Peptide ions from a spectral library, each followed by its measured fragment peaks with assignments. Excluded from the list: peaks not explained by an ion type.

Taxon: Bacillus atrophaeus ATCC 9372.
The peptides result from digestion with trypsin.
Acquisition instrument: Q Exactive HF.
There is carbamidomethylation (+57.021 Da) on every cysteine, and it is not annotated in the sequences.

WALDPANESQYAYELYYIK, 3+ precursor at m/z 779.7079
207.113	19	internal YA-CO
216.099	19	internal SQ
230.129	22	a2
235.107	18	internal YA
244.092	20	internal NE
258.123	50	b2
260.196	24	y2
283.139	15	internal PAN
293.112	20	internal YE
327.134	17	internal YY
406.197	19	internal YEL
412.181	28	internal PANE
423.260	44	y3
440.218	15	internal LYY
486.234	38	b4
527.210	12	internal YAYE
569.259	15	internal YELY
586.323	47	y4
627.270	14	internal PANESQ
654.325	20	b6
699.409	38	y5
768.365	27	b7
828.452	47	y6
897.405	30	b8
966.424	13	b9-H2O
991.513	100	y7
1062.549	67	y8
1094.482	12	b10-H2O
1095.486	18	b10-NH3
1112.504	48	b10
1225.610	50	y9
Probability: 0.99